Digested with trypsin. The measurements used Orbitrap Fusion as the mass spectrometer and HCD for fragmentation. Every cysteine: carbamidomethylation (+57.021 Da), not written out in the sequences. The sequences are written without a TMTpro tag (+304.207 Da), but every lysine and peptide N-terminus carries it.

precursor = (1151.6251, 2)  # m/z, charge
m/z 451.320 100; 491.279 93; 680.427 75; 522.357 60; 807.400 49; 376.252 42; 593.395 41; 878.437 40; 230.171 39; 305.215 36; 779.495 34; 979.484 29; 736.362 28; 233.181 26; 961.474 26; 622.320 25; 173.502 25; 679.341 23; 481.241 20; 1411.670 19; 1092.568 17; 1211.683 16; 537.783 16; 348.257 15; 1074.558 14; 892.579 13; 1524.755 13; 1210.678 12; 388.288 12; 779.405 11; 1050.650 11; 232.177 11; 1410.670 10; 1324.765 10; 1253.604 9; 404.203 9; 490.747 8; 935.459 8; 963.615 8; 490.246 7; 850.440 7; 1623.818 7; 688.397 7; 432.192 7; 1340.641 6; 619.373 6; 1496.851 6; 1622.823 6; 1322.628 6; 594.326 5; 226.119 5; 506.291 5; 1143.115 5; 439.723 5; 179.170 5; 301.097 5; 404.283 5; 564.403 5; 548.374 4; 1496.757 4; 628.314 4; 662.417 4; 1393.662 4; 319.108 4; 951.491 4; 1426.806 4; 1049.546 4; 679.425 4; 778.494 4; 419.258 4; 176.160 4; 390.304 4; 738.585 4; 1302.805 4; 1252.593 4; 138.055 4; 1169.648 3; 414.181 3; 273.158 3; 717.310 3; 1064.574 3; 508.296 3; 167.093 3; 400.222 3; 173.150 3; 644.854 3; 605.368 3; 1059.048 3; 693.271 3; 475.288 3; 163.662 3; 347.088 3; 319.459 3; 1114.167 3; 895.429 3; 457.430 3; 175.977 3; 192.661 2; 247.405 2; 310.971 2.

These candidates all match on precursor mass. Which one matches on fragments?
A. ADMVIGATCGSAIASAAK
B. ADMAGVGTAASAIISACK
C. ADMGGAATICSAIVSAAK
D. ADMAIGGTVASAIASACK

C, sequence ADMGGAATICSAIVSAAK. b and y ions matched in the spectrum: 8 for A, 4 for B, 21 for C and 4 for D.

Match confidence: high, 99%
Identified fragments: 451.32 [y1+], 522.36 [y2+], 593.40 [y3+], 680.43 [y4+], 779.50 [y5+], 892.58 [y6+], 963.62 [y7+], 1050.65 [y8+], 1210.68 [y9+], 376.25 [b1+], 491.28 [b2+], 622.32 [b3+], 679.34 [b4+], 736.36 [b5+], 807.40 [b6+], 878.44 [b7+], 979.48 [b8+], 1092.57 [b9+], 1252.59 [b10+], 1410.67 [b12+], 1622.82 [b14+], 662.42 [y4-H2O+], 961.47 [b8-H2O+], 1074.56 [b9-H2O+], 348.26 [a1+], 594.33 [a3+], 779.41 [a6+], 850.44 [a7+], 951.49 [a8+], 1064.57 [a9+], 1143.12 [precursor-NH3++], 301.10 [CSA-H2O internal], 319.11 [CSA internal], 432.19 [ICSA internal], 305.22 [cleaved tag], 1211.68 [y9+ 13C], 1623.82 [b14+ 13C]